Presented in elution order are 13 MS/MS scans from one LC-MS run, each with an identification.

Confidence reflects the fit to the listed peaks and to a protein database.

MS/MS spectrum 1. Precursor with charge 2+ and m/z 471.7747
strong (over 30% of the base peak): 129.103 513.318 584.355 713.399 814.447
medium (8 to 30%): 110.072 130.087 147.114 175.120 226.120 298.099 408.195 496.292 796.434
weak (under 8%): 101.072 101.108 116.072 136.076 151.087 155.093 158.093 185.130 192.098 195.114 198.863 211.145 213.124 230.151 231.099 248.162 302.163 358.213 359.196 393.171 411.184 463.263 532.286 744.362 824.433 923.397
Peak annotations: 101.072 = Q immonium, 101.108 = a1, 158.093 = y1-NH3, 175.120 = y1, 213.124 = b2-NH3, 226.120 = PQ internal, 230.151 = b2, 231.099 = TE internal, 359.196 = b3, 463.263 = p-NH3 2+, 496.292 = y4-NH3, 513.318 = y4, 584.355 = y5, 713.399 = y6, 796.434 = y7-H2O, 814.447 = y7
Top candidate: KTEAPQLR, probability 0.99
Cleavages seen: 5 of 7 | Measured neutral mass: 941.535 Da | Residues the ladder does not order: P5-L7

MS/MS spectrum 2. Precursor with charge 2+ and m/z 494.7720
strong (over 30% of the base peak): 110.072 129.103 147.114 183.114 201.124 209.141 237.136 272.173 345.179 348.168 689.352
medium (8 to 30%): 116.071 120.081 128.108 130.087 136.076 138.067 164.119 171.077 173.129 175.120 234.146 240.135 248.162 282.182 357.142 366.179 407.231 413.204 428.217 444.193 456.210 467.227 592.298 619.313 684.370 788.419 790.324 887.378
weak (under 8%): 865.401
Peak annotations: 129.103 = y1-H2O, 130.087 = y1-NH3, 147.114 = y1, 173.129 = a2, 183.114 = b2-H2O, 201.124 = b2, 234.146 = y2, 282.182 = b3-H2O, 345.179 = y7 2+, 357.142 = PGSD internal, 456.210 = PGSDV internal, 592.298 = y6, 689.352 = y7, 788.419 = y8
Top candidate: VTVPGSDVSK, probability 0.99
Cleavages seen: 5 of 9 | Measured neutral mass: 987.529 Da | Residues the ladder does not order: V1-T2, G5-V8

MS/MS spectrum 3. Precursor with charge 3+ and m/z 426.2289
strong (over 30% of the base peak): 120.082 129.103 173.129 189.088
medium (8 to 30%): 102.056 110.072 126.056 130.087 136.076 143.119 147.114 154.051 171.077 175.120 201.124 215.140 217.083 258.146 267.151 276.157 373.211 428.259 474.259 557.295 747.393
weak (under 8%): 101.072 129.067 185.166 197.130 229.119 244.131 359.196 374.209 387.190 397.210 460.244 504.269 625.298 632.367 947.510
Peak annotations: 102.056 = E immonium, 129.103 = y1-H2O, 130.087 = y1-NH3, 147.114 = y1, 189.088 = a2, 217.083 = b2, 258.146 = y2-H2O, 276.157 = y2, 387.190 = y3-H2O, 474.259 = y8 2+, 504.269 = y4, 632.367 = y5, 747.393 = y6, 947.510 = y8
Top candidate: SELSLDKVEEK, probability 0.99
Cleavages seen: 7 of 10 | Measured neutral mass: 1275.665 Da | Residues the ladder does not order: S1-E2, S4-L5, V8-E9

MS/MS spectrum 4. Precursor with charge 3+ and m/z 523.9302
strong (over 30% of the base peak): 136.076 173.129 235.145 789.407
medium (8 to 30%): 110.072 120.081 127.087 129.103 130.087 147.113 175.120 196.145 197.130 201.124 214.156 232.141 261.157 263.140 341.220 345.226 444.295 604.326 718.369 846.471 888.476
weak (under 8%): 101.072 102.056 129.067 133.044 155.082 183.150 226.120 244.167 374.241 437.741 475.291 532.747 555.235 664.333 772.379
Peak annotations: 101.072 = a1, 110.072 = H immonium, 129.103 = y1-H2O, 130.087 = y1-NH3, 133.044 = C(cam) immonium, 147.113 = y1, 214.156 = a2, 261.157 = y2, 341.220 = b3, 532.747 = b9-H2O 2+
Top candidate: QIVC[Carbamidomethyl]TLDHDVQNK, probability 0.90
Cleavages seen: 3 of 12 | Measured neutral mass: 1568.769 Da | Residues the ladder does not order: Q1-V3, C4-Q11

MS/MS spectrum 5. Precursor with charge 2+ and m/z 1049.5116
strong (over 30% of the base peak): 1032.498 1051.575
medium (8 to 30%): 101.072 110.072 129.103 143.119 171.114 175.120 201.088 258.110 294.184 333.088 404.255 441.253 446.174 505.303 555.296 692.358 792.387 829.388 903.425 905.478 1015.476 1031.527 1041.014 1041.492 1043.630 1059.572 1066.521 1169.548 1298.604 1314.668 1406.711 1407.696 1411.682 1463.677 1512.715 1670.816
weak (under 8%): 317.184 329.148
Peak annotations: 101.072 = Q immonium, 110.072 = H immonium, 129.103 = y1-H2O, 143.119 = a2, 171.114 = b2, 201.088 = AE internal, 258.110 = EQ internal, 294.184 = y2, 329.148 = AEQ internal, 441.253 = y3, 555.296 = y4, 692.358 = y5, 792.387 = y13 2+, 829.388 = b15 2+, 1015.476 = y8-NH3, 1032.498 = y8, 1066.521 = b10, 1169.548 = y9, 1298.604 = y10, 1411.682 = y11, 1512.715 = y12, 1670.816 = y14
Top candidate: VAEQSATIEHPNEHNFFK, probability 0.99
Cleavages seen: 12 of 17 | Measured neutral mass: 2097.009 Da | Residues the ladder does not order: V1-A2, E3-Q4, P11-E13, F17-K18

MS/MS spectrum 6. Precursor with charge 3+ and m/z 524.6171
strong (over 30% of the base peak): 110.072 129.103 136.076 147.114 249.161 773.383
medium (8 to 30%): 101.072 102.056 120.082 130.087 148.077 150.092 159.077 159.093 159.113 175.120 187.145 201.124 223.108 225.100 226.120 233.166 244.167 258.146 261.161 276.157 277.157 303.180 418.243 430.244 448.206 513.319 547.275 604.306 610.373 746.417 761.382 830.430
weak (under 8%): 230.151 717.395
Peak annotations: 101.072 = Q immonium, 102.056 = E immonium, 129.103 = y1-H2O, 130.087 = y1-NH3, 147.114 = y1, 230.151 = b2, 258.146 = y2-H2O, 276.157 = y2, 448.206 = y4, 547.275 = y5
Top candidate: TKPQTLENLVGDEK, probability 0.90
Cleavages seen: 5 of 13 | Measured neutral mass: 1570.829 Da | Residues the ladder does not order: T1-K2, P3-L9, G11-D12

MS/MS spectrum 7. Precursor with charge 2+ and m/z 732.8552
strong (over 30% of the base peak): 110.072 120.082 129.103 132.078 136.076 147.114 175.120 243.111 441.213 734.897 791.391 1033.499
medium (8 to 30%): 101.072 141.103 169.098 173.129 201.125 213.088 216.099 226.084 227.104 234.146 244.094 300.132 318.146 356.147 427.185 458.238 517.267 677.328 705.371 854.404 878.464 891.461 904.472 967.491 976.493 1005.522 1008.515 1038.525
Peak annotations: 136.076 = Y immonium, 141.103 = a2, 169.098 = b2, 175.120 = y1, 356.147 = PEE internal, 427.185 = b4, 854.404 = y7, 967.491 = y8, 1038.525 = y9
Top candidate: APEEALNYDISSR, probability 0.90
Cleavages seen: 5 of 12 | Measured neutral mass: 1463.696 Da | Residues the ladder does not order: A1-P2, N7-S12

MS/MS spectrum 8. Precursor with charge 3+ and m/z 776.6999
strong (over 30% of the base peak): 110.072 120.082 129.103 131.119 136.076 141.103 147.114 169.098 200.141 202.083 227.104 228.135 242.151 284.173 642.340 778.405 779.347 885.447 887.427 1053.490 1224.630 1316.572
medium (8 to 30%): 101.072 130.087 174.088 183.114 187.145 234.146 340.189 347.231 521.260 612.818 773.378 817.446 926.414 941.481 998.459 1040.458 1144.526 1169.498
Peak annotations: 101.072 = Q immonium, 110.072 = H immonium, 120.082 = F immonium, 129.103 = y1-H2O, 130.087 = y1-NH3, 136.076 = Y immonium, 147.114 = y1, 174.088 = a2, 202.083 = b2, 284.173 = y2, 642.340 = y5, 773.378 = y6, 887.427 = y7, 998.459 = y8-NH3, 1144.526 = y9
Top candidate: NSDKYQSFTIEQNMPNFHK, probability 0.90
Cleavages seen: 7 of 18 | Measured neutral mass: 2327.078 Da | Residues the ladder does not order: N1-S2, D3-I10, E11-Q12, P15-F17

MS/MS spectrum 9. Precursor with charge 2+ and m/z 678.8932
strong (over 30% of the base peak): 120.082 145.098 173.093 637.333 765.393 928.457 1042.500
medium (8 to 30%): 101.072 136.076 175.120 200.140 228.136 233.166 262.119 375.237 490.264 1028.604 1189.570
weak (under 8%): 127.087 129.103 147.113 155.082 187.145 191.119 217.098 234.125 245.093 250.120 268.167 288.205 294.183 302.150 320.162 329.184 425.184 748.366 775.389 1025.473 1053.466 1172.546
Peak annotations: 129.103 = y1-H2O, 147.113 = y1, 200.140 = a2, 228.136 = b2, 329.184 = b3, 1028.604 = y10
Top candidate: NITPGIATTIIDK, probability 0.90
Cleavages seen: 3 of 12 | Measured neutral mass: 1355.772 Da | Residues the ladder does not order: N1-I2, P4-D12

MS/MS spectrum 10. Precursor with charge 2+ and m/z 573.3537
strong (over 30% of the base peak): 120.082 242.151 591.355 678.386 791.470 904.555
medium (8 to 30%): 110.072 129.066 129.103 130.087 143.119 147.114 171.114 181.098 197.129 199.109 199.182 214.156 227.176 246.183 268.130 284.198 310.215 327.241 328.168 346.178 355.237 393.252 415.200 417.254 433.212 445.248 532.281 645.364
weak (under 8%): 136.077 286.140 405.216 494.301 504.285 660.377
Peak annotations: 120.082 = F immonium, 129.066 = b2, 129.103 = y1-H2O, 130.087 = y1-NH3, 143.119 = GI-CO internal, 147.114 = y1, 171.114 = GI internal, 181.098 = PT-H2O internal, 199.109 = PT internal, 199.182 = IL-CO internal, 214.156 = a3, 227.176 = IL internal, 242.151 = b3, 246.183 = y2, 268.130 = SPT-H2O internal, 284.198 = GIL internal, 286.140 = SPT internal, 327.241 = a4, 328.168 = PTF-H2O internal, 346.178 = PTF internal, 355.237 = b4, 393.252 = y3, 433.212 = SPTF internal, 445.248 = PTFV internal, 494.301 = y4, 591.355 = y5, 660.377 = y6-H2O, 678.386 = y6, 791.470 = y7, 904.555 = y8
Top candidate: AGILLSPTFVK, probability 0.99
Cleavages seen: 9 of 10 | Measured neutral mass: 1144.693 Da | Residues the ladder does not order: A1-G2

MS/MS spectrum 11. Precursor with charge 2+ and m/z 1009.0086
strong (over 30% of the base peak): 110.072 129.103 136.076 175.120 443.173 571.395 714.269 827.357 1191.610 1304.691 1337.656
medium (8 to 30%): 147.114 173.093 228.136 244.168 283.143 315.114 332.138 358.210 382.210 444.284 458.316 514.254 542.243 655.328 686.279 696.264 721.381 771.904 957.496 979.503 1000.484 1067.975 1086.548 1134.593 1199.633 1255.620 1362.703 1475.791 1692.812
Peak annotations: 129.103 = y1-H2O, 136.076 = Y immonium, 147.114 = y1, 244.168 = y2, 283.143 = PGQ internal, 315.114 = b3, 358.210 = y3, 382.210 = PGQV internal, 443.173 = b4, 542.243 = b5, 655.328 = b6, 957.496 = y9, 1086.548 = y10, 1199.633 = y11, 1362.703 = y12, 1475.791 = y13
Top candidate: C[Carbamidomethyl]PGQVIYLEAEATNINPK, probability 0.99
Cleavages seen: 10 of 17 | Measured neutral mass: 2016.003 Da | Residues the ladder does not order: C1-G3, A10-I15

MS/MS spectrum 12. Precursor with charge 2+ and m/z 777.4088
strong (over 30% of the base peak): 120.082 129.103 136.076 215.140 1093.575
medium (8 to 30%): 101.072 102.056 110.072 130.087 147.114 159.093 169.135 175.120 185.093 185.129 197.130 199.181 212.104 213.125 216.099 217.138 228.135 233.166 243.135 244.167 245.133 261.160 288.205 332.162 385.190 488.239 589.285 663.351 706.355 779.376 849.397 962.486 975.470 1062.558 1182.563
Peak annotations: 102.056 = a1, 120.082 = F immonium, 136.076 = Y immonium, 175.120 = y1, 215.140 = a2, 243.135 = b2, 332.162 = APY internal, 663.351 = y5, 1093.575 = y9
Top candidate: EIFAPYAVPVYER, probability 0.90
Cleavages seen: 4 of 12 | Measured neutral mass: 1552.803 Da | Residues the ladder does not order: E1-I2, F3-A4, P5-V8, P9-E12

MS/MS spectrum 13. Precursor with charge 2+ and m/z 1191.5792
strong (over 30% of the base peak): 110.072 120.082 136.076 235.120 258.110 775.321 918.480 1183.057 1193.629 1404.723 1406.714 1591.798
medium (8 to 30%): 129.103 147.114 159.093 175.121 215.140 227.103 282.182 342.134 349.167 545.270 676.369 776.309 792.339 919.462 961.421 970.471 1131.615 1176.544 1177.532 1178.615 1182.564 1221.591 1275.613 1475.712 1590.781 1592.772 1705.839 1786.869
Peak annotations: 110.072 = H immonium, 120.082 = F immonium, 159.093 = W immonium, 175.121 = y1, 227.103 = PE internal, 235.120 = PH internal, 258.110 = b2, 775.321 = b6-NH3, 792.339 = b6, 918.480 = y8, 1178.615 = y10, 1182.564 = p-H2O 2+, 1183.057 = p-NH3 2+, 1404.723 = y12, 1590.781 = y13
Top candidate: QEWPHNWPEFIPEIVMSSR, probability 0.90
Cleavages seen: 6 of 18 | Measured neutral mass: 2381.144 Da | Residues the ladder does not order: Q1-E2, W3-N6, P8-E9, F10-I11, P12-S18

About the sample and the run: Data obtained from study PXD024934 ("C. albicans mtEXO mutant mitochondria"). Species sampled: Candida albicans. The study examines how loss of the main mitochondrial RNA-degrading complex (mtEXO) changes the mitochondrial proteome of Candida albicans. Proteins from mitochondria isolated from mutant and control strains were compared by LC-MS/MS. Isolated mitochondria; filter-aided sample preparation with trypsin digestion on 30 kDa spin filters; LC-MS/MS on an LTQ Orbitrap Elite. Sample details: material: isolated mitochondria; extract: FASP trypsin digest. The proteins had been digested by trypsin. The instrument in this experiment was LTQ Orbitrap Elite; ions were fragmented by HCD.